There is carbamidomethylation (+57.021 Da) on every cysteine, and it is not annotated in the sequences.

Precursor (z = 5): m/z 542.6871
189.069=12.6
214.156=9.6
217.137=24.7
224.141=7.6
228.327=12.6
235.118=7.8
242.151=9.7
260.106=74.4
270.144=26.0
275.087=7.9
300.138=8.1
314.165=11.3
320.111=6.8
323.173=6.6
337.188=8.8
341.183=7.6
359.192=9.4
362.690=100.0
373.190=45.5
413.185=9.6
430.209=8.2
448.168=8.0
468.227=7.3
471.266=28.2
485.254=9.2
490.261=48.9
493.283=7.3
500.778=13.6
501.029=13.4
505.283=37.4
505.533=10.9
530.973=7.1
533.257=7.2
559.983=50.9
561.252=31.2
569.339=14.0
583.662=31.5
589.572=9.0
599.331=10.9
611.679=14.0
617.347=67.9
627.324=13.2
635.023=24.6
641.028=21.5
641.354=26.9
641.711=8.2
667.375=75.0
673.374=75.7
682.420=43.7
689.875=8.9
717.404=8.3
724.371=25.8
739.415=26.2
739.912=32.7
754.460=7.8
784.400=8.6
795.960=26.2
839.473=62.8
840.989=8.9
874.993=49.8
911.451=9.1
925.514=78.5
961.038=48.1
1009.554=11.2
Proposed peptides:
1. GMMQLMPATASLVARKLGEPHSIDR (high)
Mods: none | Theoretical neutral mass: 2708.3924 Da | Intensity explained: 69% | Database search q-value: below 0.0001 | Protein: Soluble lytic murein transglycosylase SdpA (sdpA, A0A0H3C7P1) | Location: 554-578
Peak identities:
189.07: b2
214.16: int. QL-CO
235.12: int. PH
242.15: int. QL
260.11: int. MQ
270.14: int. PAT
300.14: int. MPA
314.17: y5++
320.11: b3
341.18: int. PATA
362.69: y6++
373.19: int. MQL
448.17: b4
490.26: y4
493.28: y13+++
530.97: y14+++
533.26: a5
559.98: y15+++
561.25: b5
583.66: y16+++
617.35: y17+++
627.32: y5
641.03: y18+++
673.37: y19+++
689.88: y12++
724.37: y6
739.42: y13++
739.91: y13++ isotope
795.96: y14++
839.47: y15++
874.99: y16++
925.51: y17++
961.04: y18++
1009.55: y19++

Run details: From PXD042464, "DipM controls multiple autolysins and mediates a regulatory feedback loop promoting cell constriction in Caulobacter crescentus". The biological source of the sample is Caulobacter vibrioides. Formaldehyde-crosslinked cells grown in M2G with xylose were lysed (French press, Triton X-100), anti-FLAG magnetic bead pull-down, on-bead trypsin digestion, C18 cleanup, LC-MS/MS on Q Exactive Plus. Conditions of this sample: strain: NA1000 derivative; material: cells; extract: anti-FLAG co-immunoprecipitation after formaldehyde crosslinking. Cleaved with trypsin. Fragment spectra were generated by HCD and measured on Q Exactive Plus.